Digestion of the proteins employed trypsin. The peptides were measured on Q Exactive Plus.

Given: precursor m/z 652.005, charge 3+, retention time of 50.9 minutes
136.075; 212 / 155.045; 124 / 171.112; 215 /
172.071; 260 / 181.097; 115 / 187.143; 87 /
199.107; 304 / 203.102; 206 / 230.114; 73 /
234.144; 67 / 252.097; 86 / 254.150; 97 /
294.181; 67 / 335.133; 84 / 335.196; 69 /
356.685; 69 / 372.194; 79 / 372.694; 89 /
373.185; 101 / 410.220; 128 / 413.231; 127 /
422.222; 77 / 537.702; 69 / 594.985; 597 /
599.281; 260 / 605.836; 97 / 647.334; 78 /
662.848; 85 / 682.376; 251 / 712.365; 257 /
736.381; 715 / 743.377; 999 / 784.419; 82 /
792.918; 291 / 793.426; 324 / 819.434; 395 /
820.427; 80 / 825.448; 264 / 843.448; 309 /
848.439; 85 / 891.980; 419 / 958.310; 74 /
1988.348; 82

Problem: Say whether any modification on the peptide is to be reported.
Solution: Modifications to report: none.

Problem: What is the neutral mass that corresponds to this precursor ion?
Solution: 1952.993 Da, from (m/z − 1.00728) × 3.

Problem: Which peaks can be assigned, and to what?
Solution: [(234.144, "y2+ +SK"), (335.196, "y3+ +T"), (422.222, "y4+ +S"), (682.376, "y6+ +FL"), (819.434, "y7+ +H"), (410.220, "y7++"), (662.848, "y11++"), (736.381, "y12++ +F"), (792.918, "y13++ +I"), (843.448, "y14++ +T"), (891.980, "y15++ +P"), (594.985, "y15+++"), (172.071, "b2+ +GN"), (203.102, "y4-NH3++"), (155.045, "b2-NH3+"), (252.097, "b3-NH3+"), (171.112, "internal-PT-CO"), (181.097, "internal-PT-H2O"), (199.107, "internal-PT"), (413.231, "internal-KHF"), (136.075, "immonium Y"), (793.426, "y13++ isotope")]

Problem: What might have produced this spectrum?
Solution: GNPTIFDVYKHFLSTSK
Assignment confidence: confident, 99%
Also possible: none in contention